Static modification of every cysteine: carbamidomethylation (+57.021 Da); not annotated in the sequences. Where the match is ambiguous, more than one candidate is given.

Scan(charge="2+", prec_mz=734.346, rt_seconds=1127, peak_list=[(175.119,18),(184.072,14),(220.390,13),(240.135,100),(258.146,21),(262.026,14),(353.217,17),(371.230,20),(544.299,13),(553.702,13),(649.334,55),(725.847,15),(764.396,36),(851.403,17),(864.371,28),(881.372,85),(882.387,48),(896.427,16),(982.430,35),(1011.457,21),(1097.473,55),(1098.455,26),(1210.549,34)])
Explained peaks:
- 240.135: b(2)-H2O+
- 881.372: y(7)+
- 1097.473: y(9)+
- 982.430: y(8)+
- 1210.549: y(10)+
- 864.371: y(7)-NH3+
- 258.146: b(2)+
- 371.230: b(3)+
- 353.217: b(3)-H2O+
- 725.847: parent-NH3++
Peptide candidates:
- EKIDTPYNDNMK | good
Bond coverage: 4 of 11
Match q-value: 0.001

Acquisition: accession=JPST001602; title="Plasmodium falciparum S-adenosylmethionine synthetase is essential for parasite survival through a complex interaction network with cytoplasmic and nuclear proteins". Recorded for this sample: organism: Plasmodium falciparum; strain: NF54; extract: streptavidin pull-down of biotinylated proteins; method: nanoLC-MS/MS Orbitrap Exploris 480 DDA positive mode. enzyme=trypsin. How were the ions fragmented? By HCD.